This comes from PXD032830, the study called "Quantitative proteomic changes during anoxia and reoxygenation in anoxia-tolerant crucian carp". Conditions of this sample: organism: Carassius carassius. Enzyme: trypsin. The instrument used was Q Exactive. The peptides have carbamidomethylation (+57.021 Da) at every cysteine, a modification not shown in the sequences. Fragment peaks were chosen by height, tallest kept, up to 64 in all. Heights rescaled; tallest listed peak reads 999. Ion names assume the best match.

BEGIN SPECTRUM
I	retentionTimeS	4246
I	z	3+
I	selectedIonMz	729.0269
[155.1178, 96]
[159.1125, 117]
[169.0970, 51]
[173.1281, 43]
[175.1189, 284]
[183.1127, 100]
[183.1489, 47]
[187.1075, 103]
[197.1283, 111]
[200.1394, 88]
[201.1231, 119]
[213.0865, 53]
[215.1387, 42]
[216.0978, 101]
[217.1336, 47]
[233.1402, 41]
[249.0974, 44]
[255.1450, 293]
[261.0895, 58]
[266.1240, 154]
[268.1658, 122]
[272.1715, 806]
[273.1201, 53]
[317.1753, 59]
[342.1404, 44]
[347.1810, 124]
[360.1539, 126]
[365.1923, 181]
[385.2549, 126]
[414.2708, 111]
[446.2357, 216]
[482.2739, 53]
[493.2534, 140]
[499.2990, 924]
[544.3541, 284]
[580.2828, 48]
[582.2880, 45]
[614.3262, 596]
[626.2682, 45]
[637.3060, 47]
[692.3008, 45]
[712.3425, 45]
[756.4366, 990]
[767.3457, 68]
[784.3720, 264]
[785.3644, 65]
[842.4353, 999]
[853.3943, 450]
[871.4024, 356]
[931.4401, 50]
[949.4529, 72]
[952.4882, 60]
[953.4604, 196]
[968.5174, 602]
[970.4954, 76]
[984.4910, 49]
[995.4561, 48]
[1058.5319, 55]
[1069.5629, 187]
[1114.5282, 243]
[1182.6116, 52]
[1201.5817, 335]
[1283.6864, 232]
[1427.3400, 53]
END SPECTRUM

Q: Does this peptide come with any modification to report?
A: Negative.

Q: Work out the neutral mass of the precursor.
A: 2184.059 Da, calculated as (m/z − 1.00728) × 3.

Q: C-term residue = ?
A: R = arginine.

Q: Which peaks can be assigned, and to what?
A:
y1 +R 175.1189
y2 +P 272.1715
y3 +I 385.2549
y4 +N 499.2990
y5 +D 614.3262
y7 +ID 842.4353
y8 +Q 970.4954
y11 +SGS 1201.5817
b3 +NLH 365.1923
b4 +Q 493.2534
b5 +S 580.2828
b6 +G 637.3060
b7 +F 784.3720
b8 +S 871.4024
b9 +L 984.4910
y2-NH3 255.1450
y4-NH3 482.2739
y8-H2O 952.4882
y8-NH3 953.4604
b3-H2O 347.1810
b7-NH3 767.3457
b8-H2O 853.3943
a2 200.1394
int. SL-CO 173.1281
int. SL-H2O 183.1127
int. SL 201.1231
int. QS 216.0978
int. HQ 266.1240
int. QSG 273.1201
int. SGSQ 360.1539

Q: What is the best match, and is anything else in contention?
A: NLHQSGFSLSGSQIDDNIPR - firm, 99%

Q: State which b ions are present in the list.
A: b3, b4, b5, b6, b7, b8 and b9.

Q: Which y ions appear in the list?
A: y1, y2, y3, y4, y5, y7, y8 and y11.